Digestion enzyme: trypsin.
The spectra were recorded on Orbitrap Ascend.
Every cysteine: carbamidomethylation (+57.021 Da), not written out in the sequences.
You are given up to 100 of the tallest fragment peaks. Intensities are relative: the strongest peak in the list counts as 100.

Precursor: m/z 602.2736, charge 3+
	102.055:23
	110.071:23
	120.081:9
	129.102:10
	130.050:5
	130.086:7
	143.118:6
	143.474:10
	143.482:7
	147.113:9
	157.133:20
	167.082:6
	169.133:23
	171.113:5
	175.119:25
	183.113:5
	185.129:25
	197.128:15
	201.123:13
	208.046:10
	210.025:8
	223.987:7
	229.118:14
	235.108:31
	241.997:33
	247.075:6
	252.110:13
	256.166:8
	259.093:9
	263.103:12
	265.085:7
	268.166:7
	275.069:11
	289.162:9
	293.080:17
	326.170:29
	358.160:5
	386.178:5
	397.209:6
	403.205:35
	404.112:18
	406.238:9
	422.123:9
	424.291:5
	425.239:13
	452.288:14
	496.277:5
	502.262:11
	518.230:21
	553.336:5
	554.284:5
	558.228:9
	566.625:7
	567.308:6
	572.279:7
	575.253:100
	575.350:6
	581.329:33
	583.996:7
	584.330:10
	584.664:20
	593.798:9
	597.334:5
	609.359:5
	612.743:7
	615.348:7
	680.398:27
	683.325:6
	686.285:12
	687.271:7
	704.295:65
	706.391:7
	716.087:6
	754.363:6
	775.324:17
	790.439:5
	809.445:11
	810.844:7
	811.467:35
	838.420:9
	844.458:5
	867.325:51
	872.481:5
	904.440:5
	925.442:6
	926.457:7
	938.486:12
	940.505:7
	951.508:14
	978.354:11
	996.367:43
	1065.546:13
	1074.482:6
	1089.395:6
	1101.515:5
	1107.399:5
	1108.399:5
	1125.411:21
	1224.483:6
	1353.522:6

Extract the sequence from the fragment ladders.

A precursor at m/z 602.2736 with charge 3+ means a neutral mass of 1803.799 Da.

y ions: C-terminus first, starting mass water plus a proton (19.018):
y1 175.119: +156.101 = R
y2 289.162: +114.043 = N
y3 403.205: +114.043 = N
y4 518.230: +115.025 = D
y5 575.253: +57.023 = G
y6 704.295: +129.042 = E
y7 867.325: +163.030 = M(+31.99)
y8 996.367: +129.042 = E
y9 1125.411: +129.044 = E
y10 1224.483: +99.072 = V
y11 1353.522: +129.039 = E
Spacing between the final y ion and MH+: 451.28 = a gap, not read here

Starting from a proton (1.007), the b series reads from the N-terminus:
b2 185.129: +184.122 = a gap that could be A + L/I
b3 256.166: +71.037 = A
b5 452.288: +196.122 = a gap that could be P + V
b6 581.329: +129.041 = E
b7 680.398: +99.069 = V
b8 809.445: +129.047 = E
b9 938.486: +129.041 = E
b10 1101.515: +163.029 = M(+31.99)

These singly charged ions give only part of the sequence: [184.122]A[196.122]EVEEM(+31.99)EGDNNR.

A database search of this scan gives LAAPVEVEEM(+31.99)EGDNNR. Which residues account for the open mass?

184.122 = LA (calculated 184.121)
196.122 = PV (calculated 196.121)
Whole peptide: calculated 1803.795 Da, measured 1803.799.

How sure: high, 90%
Ions assigned:
m/z 175.119: y1
m/z 289.162: y2
m/z 403.205: y3
m/z 518.230: y4
m/z 575.253: y5
m/z 704.295: y6
m/z 867.325: y7
m/z 996.367: y8
m/z 1125.411: y9
m/z 1224.483: y10
m/z 612.743: y10++
m/z 1353.522: y11
m/z 775.324: y13++
m/z 810.844: y14++
m/z 185.129: b2
m/z 256.166: b3
m/z 452.288: b5
m/z 581.329: b6
m/z 680.398: b7
m/z 809.445: b8
m/z 938.486: b9
m/z 1101.515: b10
m/z 386.178: y3-NH3
m/z 558.228: y5-NH3
m/z 686.285: y6-H2O
m/z 687.271: y6-NH3
m/z 978.354: y8-H2O
m/z 1107.399: y9-H2O
m/z 157.133: a2
m/z 424.291: a5
m/z 553.336: a6
m/z 169.133: int. PV-CO
m/z 197.128: int. PV
m/z 201.123: int. VE-CO
m/z 229.118: int. VE
m/z 259.093: int. EE
m/z 265.085: int. EM(+31.99)-CO
m/z 268.166: int. APV
m/z 275.069: int. EM(+31.99)-H2O
m/z 293.080: int. EM(+31.99)
m/z 326.170: int. PVE
m/z 358.160: int. EVE
m/z 397.209: int. APVE
m/z 404.112: int. EEM(+31.99)-H2O
m/z 422.123: int. EEM(+31.99)
m/z 425.239: int. PVEV
m/z 554.284: int. PVEVE
m/z 683.325: int. PVEVEE
m/z 102.055: imm E
m/z 1108.399: y9-H2O isotope